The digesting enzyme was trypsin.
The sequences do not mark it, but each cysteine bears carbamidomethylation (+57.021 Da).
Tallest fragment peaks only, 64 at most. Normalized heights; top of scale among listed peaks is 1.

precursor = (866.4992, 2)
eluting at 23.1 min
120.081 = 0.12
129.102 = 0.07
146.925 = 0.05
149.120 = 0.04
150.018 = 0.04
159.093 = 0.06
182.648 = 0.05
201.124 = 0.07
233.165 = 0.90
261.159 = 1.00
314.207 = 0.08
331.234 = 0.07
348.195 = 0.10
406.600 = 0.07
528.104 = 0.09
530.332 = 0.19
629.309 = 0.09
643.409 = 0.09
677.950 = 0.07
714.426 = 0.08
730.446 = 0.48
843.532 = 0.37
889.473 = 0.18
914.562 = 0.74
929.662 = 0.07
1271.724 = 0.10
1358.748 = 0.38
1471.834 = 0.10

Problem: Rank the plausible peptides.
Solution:
- LFLSEEVALSLAQALK (probable, 85%)
- LFLSDEIALSLAQALK (outside chance, 5%)

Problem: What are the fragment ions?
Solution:
- 261.159: b2
- 233.165: a2
- 914.562: y9
- 730.446: y7
- 1358.748: y13
- 843.532: y8
- 530.332: y5
- 889.473: b8
- 120.081: F immonium
- 1471.834: y14
- 1271.724: y12
- 643.409: y6
- 314.207: y3-17
- 129.102: y1-18
- 331.234: y3
- 201.124: LS internal

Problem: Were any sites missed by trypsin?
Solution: Zero missed sites.

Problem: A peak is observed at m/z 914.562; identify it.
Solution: At m/z 914.562: y9, corresponding to the last 9 residues (ALSLAQALK), charge 1+.

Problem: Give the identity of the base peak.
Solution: m/z 261.159, ion b2, the first 2 residues (LF), charge 1+.

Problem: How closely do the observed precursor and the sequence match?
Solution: The computed m/z is 866.4982; the error is therefore +1.2 ppm.